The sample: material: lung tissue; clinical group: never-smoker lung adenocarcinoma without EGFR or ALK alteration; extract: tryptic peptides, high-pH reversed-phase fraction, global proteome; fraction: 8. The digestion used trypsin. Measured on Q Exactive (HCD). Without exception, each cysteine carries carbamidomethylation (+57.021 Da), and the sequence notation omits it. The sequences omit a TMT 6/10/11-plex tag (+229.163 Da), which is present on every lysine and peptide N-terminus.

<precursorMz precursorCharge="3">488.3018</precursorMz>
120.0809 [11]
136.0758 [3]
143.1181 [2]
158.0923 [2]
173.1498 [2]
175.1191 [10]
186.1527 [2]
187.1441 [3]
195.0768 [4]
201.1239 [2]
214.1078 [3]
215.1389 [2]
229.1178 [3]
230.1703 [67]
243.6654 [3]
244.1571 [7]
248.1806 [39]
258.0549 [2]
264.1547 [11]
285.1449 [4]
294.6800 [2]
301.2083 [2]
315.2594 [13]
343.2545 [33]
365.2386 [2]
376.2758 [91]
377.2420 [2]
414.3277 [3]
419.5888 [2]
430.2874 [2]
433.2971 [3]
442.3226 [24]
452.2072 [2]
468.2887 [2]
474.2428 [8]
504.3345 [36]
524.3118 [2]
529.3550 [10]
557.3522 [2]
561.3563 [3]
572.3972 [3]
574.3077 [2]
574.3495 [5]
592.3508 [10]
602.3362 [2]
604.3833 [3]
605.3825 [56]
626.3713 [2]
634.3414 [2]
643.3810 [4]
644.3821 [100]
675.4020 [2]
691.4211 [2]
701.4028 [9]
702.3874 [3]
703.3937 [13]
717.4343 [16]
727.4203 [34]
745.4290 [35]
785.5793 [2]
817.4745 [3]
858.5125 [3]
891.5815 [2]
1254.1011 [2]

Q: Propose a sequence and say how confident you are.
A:
- LVSDTITQK, 0.99

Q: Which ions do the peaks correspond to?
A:
y1: 376.2758
y2: 504.3345
y3: 605.3825
b1: 343.2545
b2: 442.3226
b3: 529.3550
b4: 644.3821
b5: 745.4290
b6: 858.5125
y2-17^2: 244.1571
y3-17^2: 294.6800
b4-18: 626.3713
b5-18: 727.4203
a1: 315.2594
a2: 414.3277
a5: 717.4343
int TI-28: 187.1441
int TI: 215.1389
cleaved tag: 230.1703

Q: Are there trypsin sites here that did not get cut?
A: Missed sites: 0.

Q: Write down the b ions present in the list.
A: b1, b2, b3, b4, b5 and b6.